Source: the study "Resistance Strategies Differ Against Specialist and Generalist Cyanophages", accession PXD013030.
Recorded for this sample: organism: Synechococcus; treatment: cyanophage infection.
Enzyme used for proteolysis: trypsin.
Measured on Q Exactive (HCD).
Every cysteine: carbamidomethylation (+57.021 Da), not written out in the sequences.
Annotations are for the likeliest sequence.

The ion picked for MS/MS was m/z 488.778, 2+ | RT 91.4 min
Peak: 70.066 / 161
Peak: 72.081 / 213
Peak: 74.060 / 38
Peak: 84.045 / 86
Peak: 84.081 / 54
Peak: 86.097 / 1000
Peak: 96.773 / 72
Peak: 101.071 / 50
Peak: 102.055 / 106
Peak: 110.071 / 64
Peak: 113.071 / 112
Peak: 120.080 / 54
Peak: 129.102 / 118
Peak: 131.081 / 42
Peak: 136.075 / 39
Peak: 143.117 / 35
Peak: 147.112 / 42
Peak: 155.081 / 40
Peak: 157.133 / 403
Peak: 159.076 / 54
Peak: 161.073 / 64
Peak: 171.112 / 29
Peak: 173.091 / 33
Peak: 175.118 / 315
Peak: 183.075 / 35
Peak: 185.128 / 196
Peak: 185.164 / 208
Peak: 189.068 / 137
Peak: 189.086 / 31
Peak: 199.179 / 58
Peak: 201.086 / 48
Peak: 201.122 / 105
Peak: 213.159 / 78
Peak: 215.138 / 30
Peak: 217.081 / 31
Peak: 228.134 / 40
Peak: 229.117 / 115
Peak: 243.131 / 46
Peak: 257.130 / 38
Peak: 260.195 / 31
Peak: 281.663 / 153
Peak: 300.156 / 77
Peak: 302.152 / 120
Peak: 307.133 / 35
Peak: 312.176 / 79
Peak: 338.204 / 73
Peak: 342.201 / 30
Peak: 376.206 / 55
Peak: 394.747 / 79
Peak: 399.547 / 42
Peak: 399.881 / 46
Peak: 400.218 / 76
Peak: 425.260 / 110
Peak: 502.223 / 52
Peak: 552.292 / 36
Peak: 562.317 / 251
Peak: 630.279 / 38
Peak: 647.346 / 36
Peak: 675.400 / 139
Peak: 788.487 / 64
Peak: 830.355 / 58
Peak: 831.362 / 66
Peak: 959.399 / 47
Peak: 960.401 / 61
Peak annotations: y1 at 175.12; y2 at 312.18; y3 at 425.26; y4 at 562.32; y4++ at 281.66; y5 at 675.40; y5++ at 338.20; y6 at 788.49; y6++ at 394.75; b2 at 189.07; b3 at 302.15; b5 at 552.29; a2 at 161.07; imm L/I at 86.10; imm H at 110.07
Leading candidate: GMLLHIHR
Certainty: 0.99
PTMs: none
Theoretical neutral mass: 975.5436 Da
Share of listed intensity explained: 43%
Bond coverage: 6 of 7
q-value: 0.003
Precursor neutral mass: 975.541 Da
Peptide ends: one end was not made by the enzyme
Residues whose order the peaks leave open: G1-M2